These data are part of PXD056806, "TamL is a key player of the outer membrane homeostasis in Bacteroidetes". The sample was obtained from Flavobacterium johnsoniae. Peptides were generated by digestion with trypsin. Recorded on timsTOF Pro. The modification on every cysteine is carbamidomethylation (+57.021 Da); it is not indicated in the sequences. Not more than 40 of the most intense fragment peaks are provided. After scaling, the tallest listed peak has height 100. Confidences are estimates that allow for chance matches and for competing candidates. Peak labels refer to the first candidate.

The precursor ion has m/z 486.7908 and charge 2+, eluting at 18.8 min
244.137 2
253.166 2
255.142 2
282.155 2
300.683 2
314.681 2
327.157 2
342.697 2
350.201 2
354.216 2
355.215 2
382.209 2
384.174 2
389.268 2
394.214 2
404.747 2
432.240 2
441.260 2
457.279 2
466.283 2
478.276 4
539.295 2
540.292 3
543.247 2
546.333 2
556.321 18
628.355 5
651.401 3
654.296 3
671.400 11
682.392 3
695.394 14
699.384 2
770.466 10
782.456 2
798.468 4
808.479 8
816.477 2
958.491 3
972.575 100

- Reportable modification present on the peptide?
  No modification to report.

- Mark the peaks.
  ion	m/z
y5+	556.321
b5+	628.355
b5++	314.681
b6+ +A	699.384
b6++	350.201
b7+ +V	798.468
y4-H2O+	441.260
y5-NH3+	539.295
y6-NH3+	695.394
y7-NH3+	808.479
y7-NH3++	404.747
a3+	389.268
a6+	671.400
a7+	770.466
prec-NH3++	478.276
prec+	972.575
internal-PNAV	382.209

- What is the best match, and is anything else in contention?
  FIRPNAVR
Confidence: 0.98

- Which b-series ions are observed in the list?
  b5, b6 and b7.

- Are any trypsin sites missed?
  None present.